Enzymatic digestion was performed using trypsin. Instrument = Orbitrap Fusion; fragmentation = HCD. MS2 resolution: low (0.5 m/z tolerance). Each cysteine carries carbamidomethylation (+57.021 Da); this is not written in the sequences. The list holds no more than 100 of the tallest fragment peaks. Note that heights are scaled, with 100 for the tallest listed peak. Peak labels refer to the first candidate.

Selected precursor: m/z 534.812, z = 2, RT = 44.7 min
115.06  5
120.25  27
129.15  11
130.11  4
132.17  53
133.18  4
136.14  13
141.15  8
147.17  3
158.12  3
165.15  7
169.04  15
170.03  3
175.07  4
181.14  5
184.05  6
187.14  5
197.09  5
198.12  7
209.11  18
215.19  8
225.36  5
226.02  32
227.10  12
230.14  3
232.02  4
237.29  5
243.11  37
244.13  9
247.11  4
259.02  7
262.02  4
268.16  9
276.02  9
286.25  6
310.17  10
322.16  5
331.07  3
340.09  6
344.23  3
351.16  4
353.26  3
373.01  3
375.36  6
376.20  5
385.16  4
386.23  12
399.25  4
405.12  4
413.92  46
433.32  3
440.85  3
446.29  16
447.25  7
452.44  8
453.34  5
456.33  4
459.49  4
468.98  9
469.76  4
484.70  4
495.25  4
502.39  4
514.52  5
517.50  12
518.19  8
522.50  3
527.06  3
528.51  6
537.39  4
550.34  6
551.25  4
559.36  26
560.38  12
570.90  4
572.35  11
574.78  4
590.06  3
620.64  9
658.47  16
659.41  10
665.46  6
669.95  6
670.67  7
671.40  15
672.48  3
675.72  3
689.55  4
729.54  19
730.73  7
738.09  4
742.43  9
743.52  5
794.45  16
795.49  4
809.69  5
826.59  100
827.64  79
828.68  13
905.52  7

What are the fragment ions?
175.07 [y1 +R], 375.36 [y3 +LS], 446.29 [y4 +A], 559.36 [y5 +L], 658.47 [y6 +V], 729.54 [y7 +A], 826.59 [y8 +P], 413.92 [y8++], 243.11 [b2 +NQ], 340.09 [b3 +P], 158.12 [y1-NH3], 468.98 [y9-H2O++], 226.02 [b2-NH3], 322.16 [b3-H2O], 215.19 [a2], 560.38 [y5 isotope], 730.73 [y7 isotope]

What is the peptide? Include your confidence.
NQPAVLALSR
Probability correct: 99%